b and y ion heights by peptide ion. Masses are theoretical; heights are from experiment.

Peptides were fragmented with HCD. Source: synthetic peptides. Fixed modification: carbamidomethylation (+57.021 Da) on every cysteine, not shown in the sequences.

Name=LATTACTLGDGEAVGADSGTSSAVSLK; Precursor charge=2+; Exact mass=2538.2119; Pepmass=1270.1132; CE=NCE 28
1179.5852; 100 = y13
1707.8032; 43 = y19
347.2289; 33 = y3
1278.6536; 31 = y14
1349.6907; 31 = y15
936.4996; 26 = y10
1535.7548; 25 = y17
1051.5266; 20 = y11
446.2973; 11 = y4
691.3985; 11 = y7
849.4677; 11 = y9
1261.5729; 10 = b13
1650.7817; 10 = y18
517.3344; 8 = y5
604.3665; 8 = y6
1004.4717; 8 = b10
1122.5637; 8 = y12
1190.5358; 8 = b12
1820.8872; 8 = y20
832.4233; 7 = b8
1478.7333; 7 = y16
147.1128; 6 = y1
458.2609; 6 = b5
618.2916; 6 = b6
719.3392; 6 = b7
1360.6414; 6 = b14
1921.9349; 6 = y21
792.4462; 5 = y8
185.1284; 2 = b2
260.1969; 2 = y2
387.2238; 2 = b4
1061.4932; 2 = b11
1178.0526; 2 = y25²⁺
1041.4865; 1 = y22²⁺
END

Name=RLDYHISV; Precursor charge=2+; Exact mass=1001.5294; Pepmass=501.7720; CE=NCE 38
548.2827; 100 = b4
685.3416; 74 = b5
385.2194; 69 = b3
343.1745; 25 = b5²⁺
205.1183; 13 = y2
443.2325; 5 = b7²⁺
118.0863; 3 = y1
270.1924; 2 = b2
399.7165; 1 = b6²⁺
END

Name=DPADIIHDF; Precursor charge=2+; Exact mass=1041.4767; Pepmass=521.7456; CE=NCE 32
418.1721; 100 = y3
830.4043; 53 = y7
213.0870; 51 = b2
759.3672; 49 = y6
464.2322; 43 = y8²⁺
531.2562; 38 = y4
284.1241; 36 = b3
399.1510; 31 = b4
381.6927; 18 = b7²⁺
644.3402; 18 = y5
166.0863; 12 = y1
281.1132; 12 = y2
512.2351; 10 = b5
625.3192; 5 = b6
439.2061; 4 = b8²⁺
762.3781; 3 = b7
927.4570; 2 = y8
END

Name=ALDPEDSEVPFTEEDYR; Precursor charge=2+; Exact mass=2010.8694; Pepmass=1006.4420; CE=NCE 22
1056.4633; 100 = y8
856.8679; 75 = y14²⁺
956.4207; 59 = b9
857.3523; 55 = b8
914.3814; 16 = y15²⁺
1155.5317; 12 = y9
338.1823; 7 = y2
641.2777; 6 = b6
728.3098; 6 = b7
300.1554; 5 = b3
812.3421; 5 = y6
1371.6063; 5 = y11
582.2518; 4 = y4
711.2944; 4 = y5
1284.5742; 4 = y10
526.2507; 3 = b5
1486.6333; 3 = y12
1712.7286; 3 = y14
175.1190; 2 = y1
185.1284; 2 = b2
453.2092; 2 = y3
959.4105; 2 = y7
1200.5419; 2 = b11
1301.5896; 1 = b12
END

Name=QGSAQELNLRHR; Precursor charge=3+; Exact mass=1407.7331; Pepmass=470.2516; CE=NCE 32
469.2700; 100 = y7²⁺
533.2993; 93 = y8²⁺
612.3338; 50 = y10²⁺
404.7487; 45 = y6²⁺
640.8445; 43 = y11²⁺
568.8178; 40 = y9²⁺
175.1190; 38 = y1
312.1779; 11 = y2
348.2066; 10 = y5²⁺
344.1565; 5 = b4
186.0873; 4 = b2
617.8180; 4 = b11²⁺
291.1852; 3 = y4²⁺
END

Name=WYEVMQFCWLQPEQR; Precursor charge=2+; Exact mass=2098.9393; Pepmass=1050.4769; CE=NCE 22
529.2729; 100 = y4
1571.6810; 36 = b11
657.3315; 33 = y5
1116.5255; 20 = y8
1391.6525; 18 = y10
1522.6930; 18 = y11
1263.5939; 17 = y9
479.1925; 16 = b3
956.4948; 14 = y7
1443.6224; 14 = b10
770.4155; 13 = y6
578.2609; 11 = b4
837.3600; 9 = b6
984.4284; 8 = b7
1144.4591; 7 = b8
1621.7614; 6 = y12
709.3014; 5 = b5
1330.5383; 5 = b9
875.9056; 3 = y13²⁺
1750.8040; 3 = y13
175.1190; 2 = y1
303.1775; 2 = y2
350.1499; 2 = b2
END

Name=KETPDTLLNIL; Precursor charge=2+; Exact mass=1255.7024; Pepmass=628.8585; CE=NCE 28
1012.5309; 100 = b9
785.4039; 45 = b7
898.4880; 37 = b8
245.1860; 34 = y2
506.7691; 29 = b9²⁺
563.3112; 29 = b10²⁺
132.1019; 21 = y1
449.7477; 20 = b8²⁺
359.1925; 16 = b3
672.3199; 9 = b6
393.2056; 8 = b7²⁺
1125.6150; 8 = b10
258.1448; 4 = b2
456.2453; 4 = b4
359.2289; 3 = y3
472.3130; 3 = y4
571.2722; 3 = b5
END

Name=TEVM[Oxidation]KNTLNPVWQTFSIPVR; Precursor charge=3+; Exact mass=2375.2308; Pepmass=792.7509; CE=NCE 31
1133.6102; 100 = y9
819.4723; 80 = y7
947.5309; 73 = y8
371.2401; 57 = y3
718.4246; 51 = y6
1047.5139; 39 = b9
231.0975; 35 = b2
571.3562; 31 = y5
175.1190; 29 = y1
572.7870; 24 = b10²⁺
524.2606; 18 = b9²⁺
1329.7313; 18 = y11
330.1660; 16 = b3
933.4710; 16 = b8
1243.6351; 16 = b11
484.3242; 14 = y4
477.2014; 8 = b4
715.3608; 8 = b12²⁺
665.3693; 6 = y11²⁺
END

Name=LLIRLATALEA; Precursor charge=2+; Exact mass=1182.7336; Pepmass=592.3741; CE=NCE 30
852.5665; 100 = b8
965.6506; 87 = b9
219.0975; 18 = y2
680.4818; 15 = b6
781.5294; 15 = b7
688.3876; 14 = y7
426.7869; 12 = b8²⁺
227.1754; 9 = b2
391.2683; 6 = b7²⁺
957.5728; 6 = y9
332.1816; 5 = y3
496.3606; 4 = b4
609.4446; 3 = b5
844.4887; 3 = y8
1094.6932; 3 = b10
483.3289; 2 = b9²⁺
END

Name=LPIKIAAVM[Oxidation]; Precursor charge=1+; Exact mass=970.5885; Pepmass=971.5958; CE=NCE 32
806.5499; 100 = b8
452.3231; 91 = b4
707.4814; 89 = b7
565.4072; 86 = b5
636.4443; 73 = b6
211.1441; 59 = b2
324.2282; 36 = b3
648.3749; 21 = y6
166.0532; 10 = y1
520.2800; 7 = y5
265.1216; 5 = y2
858.5117; 5 = y8
336.1588; 3 = y3
407.1959; 3 = y4
END

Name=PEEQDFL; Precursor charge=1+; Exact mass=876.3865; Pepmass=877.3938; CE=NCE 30
599.2308; 100 = b5
227.1026; 86 = b2
356.1452; 79 = b3
484.2038; 55 = b4
746.2991; 22 = b6
279.1703; 11 = y2
132.1019; 5 = y1
651.2985; 5 = y5
END

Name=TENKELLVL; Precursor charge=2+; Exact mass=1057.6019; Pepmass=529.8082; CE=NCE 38
715.3621; 100 = b6
132.1019; 63 = y1
602.2780; 57 = b5
828.4462; 47 = b7
231.1703; 45 = y2
231.0975; 38 = b2
473.2354; 26 = b4
345.1405; 15 = b3
358.1847; 5 = b6²⁺
927.5146; 3 = b8
301.6426; 2 = b5²⁺
END

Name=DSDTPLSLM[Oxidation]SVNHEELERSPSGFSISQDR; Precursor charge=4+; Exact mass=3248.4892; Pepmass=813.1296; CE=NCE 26
944.4591; 100 = y25³⁺
874.4135; 30 = y23³⁺
419.1409; 27 = b4
318.0932; 14 = b3
912.1082; 11 = y24³⁺
203.0663; 9 = b2
807.7081; 9 = y21³⁺
845.4028; 8 = y22³⁺
978.1417; 8 = y26³⁺
1016.4840; 6 = y27³⁺
1044.4907; 6 = y18²⁺
175.1190; 5 = y1
854.4185; 5 = y15²⁺
987.4692; 5 = y17²⁺
1045.4946; 5 = y28³⁺
789.8972; 3 = y14²⁺
918.9398; 3 = y16²⁺
1137.5409; 3 = y20²⁺
1211.0586; 3 = y21²⁺
1311.1167; 3 = y23²⁺
505.2365; 2 = y4
668.8339; 2 = y12²⁺
705.3526; 2 = y6
733.3552; 2 = y13²⁺
END